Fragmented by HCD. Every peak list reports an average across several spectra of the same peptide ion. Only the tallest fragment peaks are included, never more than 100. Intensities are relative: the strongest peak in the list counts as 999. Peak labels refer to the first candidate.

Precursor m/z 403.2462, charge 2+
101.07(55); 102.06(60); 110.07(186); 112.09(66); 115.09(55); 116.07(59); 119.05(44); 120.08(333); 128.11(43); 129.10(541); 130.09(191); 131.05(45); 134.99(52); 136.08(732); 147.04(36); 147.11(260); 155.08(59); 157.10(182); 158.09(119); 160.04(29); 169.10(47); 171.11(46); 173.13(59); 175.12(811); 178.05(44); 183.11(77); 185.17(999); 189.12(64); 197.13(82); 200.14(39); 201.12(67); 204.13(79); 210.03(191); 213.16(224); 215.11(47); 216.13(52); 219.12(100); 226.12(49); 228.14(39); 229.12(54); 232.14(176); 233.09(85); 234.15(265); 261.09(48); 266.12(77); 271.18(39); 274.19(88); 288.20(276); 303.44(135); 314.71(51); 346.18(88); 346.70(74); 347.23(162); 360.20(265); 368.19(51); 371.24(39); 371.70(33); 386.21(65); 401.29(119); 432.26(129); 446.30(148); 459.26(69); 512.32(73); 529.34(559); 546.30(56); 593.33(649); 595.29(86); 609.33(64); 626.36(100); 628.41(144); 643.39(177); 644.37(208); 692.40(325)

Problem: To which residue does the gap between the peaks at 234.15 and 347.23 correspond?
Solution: The spacing comes out at 113.08. That corresponds to leucine or isoleucine (L/I), residue mass 113.08.

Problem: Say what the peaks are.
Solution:
  147.11 y1 +K
  234.15 y2 +S
  347.23 y3 +I
  446.30 y4 +V
  593.33 y5 +M[Oxidation]
  692.40 y6 +V
  346.70 y6++
  213.16 b2 +LV
  360.20 b3 +M[Oxidation]
  459.26 b4 +V
  129.10 y1-H2O
  130.09 y1-NH3
  216.13 y2-H2O
  529.34 y5-CH4SO
  628.41 y6-CH4SO
  314.71 y6-CH4SO++
  185.17 a2
  371.24 p-CH4SO++
  346.18 int. VM[Oxidation]V

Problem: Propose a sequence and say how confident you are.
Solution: LVM[Oxidation]VISK - 99%

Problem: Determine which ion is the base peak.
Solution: m/z 185.17 is due to a2, that is, the first 2 residues (LV), charge 1+, minus CO.

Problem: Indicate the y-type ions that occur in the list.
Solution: y1, y2, y3, y4, y5 and y6.